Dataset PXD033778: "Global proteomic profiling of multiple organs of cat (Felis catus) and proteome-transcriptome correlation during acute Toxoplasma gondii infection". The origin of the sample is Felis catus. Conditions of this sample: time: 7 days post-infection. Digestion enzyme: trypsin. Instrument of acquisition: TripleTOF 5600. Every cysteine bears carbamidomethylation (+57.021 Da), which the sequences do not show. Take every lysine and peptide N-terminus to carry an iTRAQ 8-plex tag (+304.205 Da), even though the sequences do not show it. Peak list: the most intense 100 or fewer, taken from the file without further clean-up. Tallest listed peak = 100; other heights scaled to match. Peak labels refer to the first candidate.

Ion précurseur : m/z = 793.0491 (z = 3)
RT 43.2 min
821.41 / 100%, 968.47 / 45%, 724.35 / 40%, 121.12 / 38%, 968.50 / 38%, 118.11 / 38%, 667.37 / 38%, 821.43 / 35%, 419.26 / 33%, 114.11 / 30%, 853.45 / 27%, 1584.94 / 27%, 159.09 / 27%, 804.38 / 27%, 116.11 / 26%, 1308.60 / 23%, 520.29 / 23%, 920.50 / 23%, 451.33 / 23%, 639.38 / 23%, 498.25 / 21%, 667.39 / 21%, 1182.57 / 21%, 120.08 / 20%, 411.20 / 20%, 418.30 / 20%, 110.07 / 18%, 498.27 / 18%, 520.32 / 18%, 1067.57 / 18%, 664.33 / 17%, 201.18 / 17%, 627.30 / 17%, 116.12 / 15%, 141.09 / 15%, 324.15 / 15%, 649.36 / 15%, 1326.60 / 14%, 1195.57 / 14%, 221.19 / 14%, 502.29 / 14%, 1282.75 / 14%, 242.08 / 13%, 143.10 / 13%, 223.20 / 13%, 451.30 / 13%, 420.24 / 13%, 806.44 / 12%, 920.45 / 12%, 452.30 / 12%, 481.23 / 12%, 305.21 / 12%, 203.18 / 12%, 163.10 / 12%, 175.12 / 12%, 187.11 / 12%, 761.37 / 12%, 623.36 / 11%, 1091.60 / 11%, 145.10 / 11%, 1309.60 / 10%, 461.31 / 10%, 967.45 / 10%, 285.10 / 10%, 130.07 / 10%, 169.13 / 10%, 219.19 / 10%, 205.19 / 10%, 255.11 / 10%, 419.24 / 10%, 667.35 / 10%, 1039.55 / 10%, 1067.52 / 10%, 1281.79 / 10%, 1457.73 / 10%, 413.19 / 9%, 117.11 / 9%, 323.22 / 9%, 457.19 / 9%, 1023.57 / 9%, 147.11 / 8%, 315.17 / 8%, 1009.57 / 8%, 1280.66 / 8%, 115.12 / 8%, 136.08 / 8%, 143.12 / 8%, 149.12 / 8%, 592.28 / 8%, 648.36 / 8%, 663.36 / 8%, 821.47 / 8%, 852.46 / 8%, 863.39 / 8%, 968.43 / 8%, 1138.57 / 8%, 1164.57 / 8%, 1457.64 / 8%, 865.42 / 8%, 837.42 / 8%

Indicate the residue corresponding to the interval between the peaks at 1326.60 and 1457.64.
The distance between the peaks is 131.04, which fits the residue mass of methionine (M), 131.04.

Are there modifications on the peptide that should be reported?
Nope.

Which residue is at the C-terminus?
R, arginine.

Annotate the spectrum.
175.12 → y1
498.25 → y3
627.30 → y4
724.35 → y5
821.41 → y6
411.20 → y6^2
920.45 → y7
1195.57 → y10
419.26 → b1
667.37 → b3
853.45 → b4
968.47 → b5
1182.57 → b7
1326.60 → b9
1457.64 → b10
481.23 → y3-17
804.38 → y6-17
502.29 → b2-18
649.36 → b3-18
1164.57 → b7-18
1308.60 → b9-18
639.38 → a3
110.07 → imm H
159.09 → imm W
114.11 → reporter
115.12 → reporter
116.11 → reporter
116.12 → reporter
117.11 → reporter
118.11 → reporter
121.12 → reporter
1309.60 → b9-18 isotope

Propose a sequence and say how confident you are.
NTFWDVDGSMVPPEWHR
Conf.: almost certain
Not ruled out: none close